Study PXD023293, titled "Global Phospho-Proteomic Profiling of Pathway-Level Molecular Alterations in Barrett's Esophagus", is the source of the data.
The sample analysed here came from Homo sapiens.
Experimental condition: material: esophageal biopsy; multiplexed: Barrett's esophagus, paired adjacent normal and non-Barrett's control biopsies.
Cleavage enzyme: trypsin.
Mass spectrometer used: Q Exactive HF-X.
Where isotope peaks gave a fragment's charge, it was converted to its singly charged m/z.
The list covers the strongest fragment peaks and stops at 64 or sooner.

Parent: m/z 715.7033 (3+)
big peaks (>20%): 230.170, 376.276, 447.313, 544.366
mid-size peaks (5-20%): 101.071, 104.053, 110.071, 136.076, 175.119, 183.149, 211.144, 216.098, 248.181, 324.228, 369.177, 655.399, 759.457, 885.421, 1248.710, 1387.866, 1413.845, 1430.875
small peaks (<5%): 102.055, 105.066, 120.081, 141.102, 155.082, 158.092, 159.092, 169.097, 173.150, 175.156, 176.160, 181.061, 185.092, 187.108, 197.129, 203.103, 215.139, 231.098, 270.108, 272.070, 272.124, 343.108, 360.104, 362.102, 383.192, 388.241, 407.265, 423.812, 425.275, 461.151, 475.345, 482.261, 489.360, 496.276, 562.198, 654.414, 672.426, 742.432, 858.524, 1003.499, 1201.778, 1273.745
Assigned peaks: 376.276 -> y(1), 447.313 -> y(2), 544.366 -> y(3), 672.426 -> y(4), 759.457 -> y(5), 858.524 -> y(6), 272.124 -> b(3), 369.177 -> b(4), 482.261 -> b(5), 654.414 -> y(4)-18, 655.399 -> y(4)-17, 742.432 -> y(5)-17, 141.102 -> PA-28 internal, 169.097 -> PA internal, 183.149 -> PI-28 internal, 185.092 -> TT-18 internal, 187.108 -> VS internal, 197.129 -> VP internal, 203.103 -> TT internal, 211.144 -> PI internal, 215.139 -> LT internal, 216.098 -> SQ internal, 231.098 -> TE internal, 324.228 -> PIL internal, 360.104 -> EDD internal, 362.102 -> DDM internal, 425.275 -> PILT internal, 461.151 -> TEDD internal, 101.071 -> Imm-Q, 102.055 -> Imm-E, 104.053 -> Imm-M, 230.170 -> intact tag
Ranking:
* GDVPILTTEDDMVSQPAK[TMT6plex], probability 0.99
Precursor mass error: +0.3 ppm; Intensity explained: 71%; Cleavages seen: 9 of 17; Protein: Metaxin-3 (MTX3, Q5HYI7); Position in protein: 51-68; Protein's organism: Homo sapiens